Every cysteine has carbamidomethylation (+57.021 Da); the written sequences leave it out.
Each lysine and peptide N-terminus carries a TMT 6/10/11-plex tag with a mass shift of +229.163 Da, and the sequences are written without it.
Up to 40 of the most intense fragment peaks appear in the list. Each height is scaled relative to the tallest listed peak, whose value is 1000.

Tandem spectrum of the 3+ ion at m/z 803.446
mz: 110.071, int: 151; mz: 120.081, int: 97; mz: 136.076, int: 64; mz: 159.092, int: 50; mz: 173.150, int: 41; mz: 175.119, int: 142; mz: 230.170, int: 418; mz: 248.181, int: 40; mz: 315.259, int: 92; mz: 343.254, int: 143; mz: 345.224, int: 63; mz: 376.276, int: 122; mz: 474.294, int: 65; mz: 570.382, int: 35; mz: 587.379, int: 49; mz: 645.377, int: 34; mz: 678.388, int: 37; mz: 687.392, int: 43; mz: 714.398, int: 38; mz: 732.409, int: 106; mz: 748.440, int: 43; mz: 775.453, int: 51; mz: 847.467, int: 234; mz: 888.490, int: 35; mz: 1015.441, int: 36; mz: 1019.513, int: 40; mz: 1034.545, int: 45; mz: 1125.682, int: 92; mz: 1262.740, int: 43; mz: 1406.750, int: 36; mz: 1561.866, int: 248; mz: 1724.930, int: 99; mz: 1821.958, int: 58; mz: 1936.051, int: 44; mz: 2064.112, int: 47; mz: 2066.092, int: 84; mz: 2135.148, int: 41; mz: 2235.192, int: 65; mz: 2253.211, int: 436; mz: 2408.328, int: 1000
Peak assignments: 175.119 -> y(1) | 345.224 -> y(3) | 847.467 -> y(7) | 1019.513 -> y(9) | 2066.092 -> y(17) | 343.254 -> b(1) | 474.294 -> b(2) | 587.379 -> b(3) | 1561.866 -> b(11) | 1724.930 -> b(12) | 2064.112 -> b(15) | 2135.148 -> b(16) | 315.259 -> a(1) | 2408.328 -> p | 136.076 -> imm Y | 230.170 -> tag ion
Sequence: IMLSGETAKGDYPLEAVR
Estimated confidence: high
Close rivals: none close
Formula: C101[13C]8H180N24[15N]2O32S
Calculated monoisotopic mass: 2407.3187 Da
Share of listed intensity explained: 61%
Backbone bonds with an ion: 9 of 17
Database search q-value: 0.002
Protein match: Pyruvate kinase PKM (PKM, P14618)
Protein positions: 359-376
Protein's organism: Homo sapiens
Neutral mass: 2407.316 Da
Cleavage: one end was not made by the enzyme

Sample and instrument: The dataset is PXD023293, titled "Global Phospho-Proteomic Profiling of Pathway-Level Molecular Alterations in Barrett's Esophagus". The sample is from Homo sapiens. Recorded for this sample: material: esophageal biopsy; multiplexed: Barrett's esophagus, paired adjacent normal and non-Barrett's control biopsies. Protease used: trypsin. Instrument for these spectra: Q Exactive HF-X. Charge deconvolution was applied to those fragments whose charge was readable.